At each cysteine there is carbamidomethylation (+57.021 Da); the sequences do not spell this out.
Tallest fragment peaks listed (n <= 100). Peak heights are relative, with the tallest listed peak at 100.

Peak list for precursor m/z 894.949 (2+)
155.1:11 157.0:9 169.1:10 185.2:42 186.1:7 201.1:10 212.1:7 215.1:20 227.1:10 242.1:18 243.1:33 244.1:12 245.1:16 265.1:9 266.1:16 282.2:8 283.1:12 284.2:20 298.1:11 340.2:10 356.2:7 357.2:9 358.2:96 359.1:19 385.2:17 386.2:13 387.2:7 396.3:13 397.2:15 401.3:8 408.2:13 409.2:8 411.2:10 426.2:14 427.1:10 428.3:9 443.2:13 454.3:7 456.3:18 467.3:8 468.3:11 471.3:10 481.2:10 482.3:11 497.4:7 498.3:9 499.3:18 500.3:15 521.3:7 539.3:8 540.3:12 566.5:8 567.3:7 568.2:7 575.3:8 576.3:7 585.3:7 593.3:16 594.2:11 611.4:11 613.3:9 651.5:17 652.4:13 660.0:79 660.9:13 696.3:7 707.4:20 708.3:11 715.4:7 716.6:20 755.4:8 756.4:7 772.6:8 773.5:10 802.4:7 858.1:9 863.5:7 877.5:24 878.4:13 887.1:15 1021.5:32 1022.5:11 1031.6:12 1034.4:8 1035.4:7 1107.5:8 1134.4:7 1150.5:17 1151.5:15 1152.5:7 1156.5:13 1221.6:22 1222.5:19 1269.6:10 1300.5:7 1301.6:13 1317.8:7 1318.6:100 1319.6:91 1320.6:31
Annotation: 185.2 (y1); 284.2 (y2); 385.2 (y3); 456.3 (y4); 593.3 (y5); 707.4 (y6); 1021.5 (y8); 1150.5 (y9); 1221.6 (y10); 1318.6 (y11); 660.0 (y11++); 243.1 (b2); 358.2 (b3); 471.3 (b4); 568.2 (b5); 266.1 (y2-H2O); 575.3 (y5-H2O); 1300.5 (y11-H2O); 1301.6 (y11-NH3); 340.2 (b3-H2O); 215.1 (a2); 443.2 (a4); 540.3 (a5); 611.4 (y10++ or a6); 359.1 (b3 iso1); 708.3 (y6 iso1); 1022.5 (y8 iso1); 1151.5 (y9 iso1); 1222.5 (y10 iso1); 1319.6 (y11 iso1)
Call: LEDLPAEQWNHATVR[Label:13C(6)15N(4)] (very strong)
Elemental formula: C72[13C]6H119N19[15N]4O25
Calculated mass: 1787.8830 Da
Bond coverage: 12 of 14
Neutral mass: 1787.883 Da

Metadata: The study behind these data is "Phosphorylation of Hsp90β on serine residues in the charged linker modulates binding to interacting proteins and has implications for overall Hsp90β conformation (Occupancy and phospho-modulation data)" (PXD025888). Taxonomy: Homo sapiens. Acquired on Orbitrap Fusion. Fragment masses are of low resolution, good to about 0.5 m/z.